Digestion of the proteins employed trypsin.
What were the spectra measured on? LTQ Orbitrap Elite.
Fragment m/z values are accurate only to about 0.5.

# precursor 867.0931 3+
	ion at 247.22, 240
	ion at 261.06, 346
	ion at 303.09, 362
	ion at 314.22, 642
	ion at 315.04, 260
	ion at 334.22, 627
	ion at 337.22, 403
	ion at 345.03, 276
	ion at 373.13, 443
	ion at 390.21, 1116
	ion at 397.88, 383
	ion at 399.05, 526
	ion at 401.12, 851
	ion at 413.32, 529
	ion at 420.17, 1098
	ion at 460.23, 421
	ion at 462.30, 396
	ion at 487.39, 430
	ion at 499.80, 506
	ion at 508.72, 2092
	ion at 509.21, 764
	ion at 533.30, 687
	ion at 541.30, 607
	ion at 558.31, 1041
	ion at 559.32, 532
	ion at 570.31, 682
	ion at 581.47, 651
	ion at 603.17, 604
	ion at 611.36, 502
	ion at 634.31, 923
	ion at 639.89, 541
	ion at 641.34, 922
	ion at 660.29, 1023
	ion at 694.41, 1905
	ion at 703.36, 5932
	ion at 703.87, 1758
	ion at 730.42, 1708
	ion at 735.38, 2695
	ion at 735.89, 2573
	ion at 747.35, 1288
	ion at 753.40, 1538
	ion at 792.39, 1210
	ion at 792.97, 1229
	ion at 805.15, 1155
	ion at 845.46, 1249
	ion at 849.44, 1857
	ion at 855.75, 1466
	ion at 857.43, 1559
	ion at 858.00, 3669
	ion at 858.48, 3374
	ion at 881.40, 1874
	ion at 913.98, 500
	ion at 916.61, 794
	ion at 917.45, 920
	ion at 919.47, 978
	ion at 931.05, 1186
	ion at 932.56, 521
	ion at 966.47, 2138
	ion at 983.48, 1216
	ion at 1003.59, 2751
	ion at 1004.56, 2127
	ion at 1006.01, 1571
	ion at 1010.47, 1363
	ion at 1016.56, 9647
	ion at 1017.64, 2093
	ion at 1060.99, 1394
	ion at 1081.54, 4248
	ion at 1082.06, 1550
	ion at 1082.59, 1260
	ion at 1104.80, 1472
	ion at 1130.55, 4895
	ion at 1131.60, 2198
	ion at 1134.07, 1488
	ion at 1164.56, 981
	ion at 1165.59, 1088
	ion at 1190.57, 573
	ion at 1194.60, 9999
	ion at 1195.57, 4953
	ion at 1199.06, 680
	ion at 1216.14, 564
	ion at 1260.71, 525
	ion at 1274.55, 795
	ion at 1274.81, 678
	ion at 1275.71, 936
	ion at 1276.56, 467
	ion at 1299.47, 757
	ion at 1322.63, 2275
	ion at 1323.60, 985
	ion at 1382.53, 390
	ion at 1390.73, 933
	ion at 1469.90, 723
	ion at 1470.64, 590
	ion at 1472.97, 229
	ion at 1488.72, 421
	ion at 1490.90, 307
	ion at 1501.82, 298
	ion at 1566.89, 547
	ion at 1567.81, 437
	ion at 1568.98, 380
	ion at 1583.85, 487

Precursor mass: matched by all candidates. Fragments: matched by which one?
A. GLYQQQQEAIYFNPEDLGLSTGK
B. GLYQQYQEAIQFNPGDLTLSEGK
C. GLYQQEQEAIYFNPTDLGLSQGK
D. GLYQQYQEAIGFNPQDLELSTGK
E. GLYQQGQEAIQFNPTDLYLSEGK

B, that is, GLYQQYQEAIQFNPGDLTLSEGK. Ion types: b and y; matched: 10 for A, 20 for B, 7 for C, 10 for D and 5 for E.

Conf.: very strong, 99%
Ion assignments: {"b10": 1194.60, "y10": 1016.56, "y13²⁺": 703.36, "b10 isotope": 1195.57, "y11": 1130.55, "b9": 1081.54, "b6-H2O or b12²⁺": 735.38, "b11": 1322.63, "y11 isotope": 1131.60, "y10 isotope": 1017.64, "y10²⁺": 508.72, "y13-H2O²⁺": 694.41, "b7": 881.40, "y7-NH3": 730.42, "b6": 753.40, "b8": 1010.47, "y7": 747.35, "y8-NH3": 845.46, "b17²⁺": 983.48, "b13²⁺": 792.39, "y4": 420.17, "b11 isotope": 1323.60, "y9": 919.47, "y6": 634.31, "y5": 533.30, "b3": 334.22, "b13": 1583.85, "y9²⁺": 460.23, "b4": 462.30}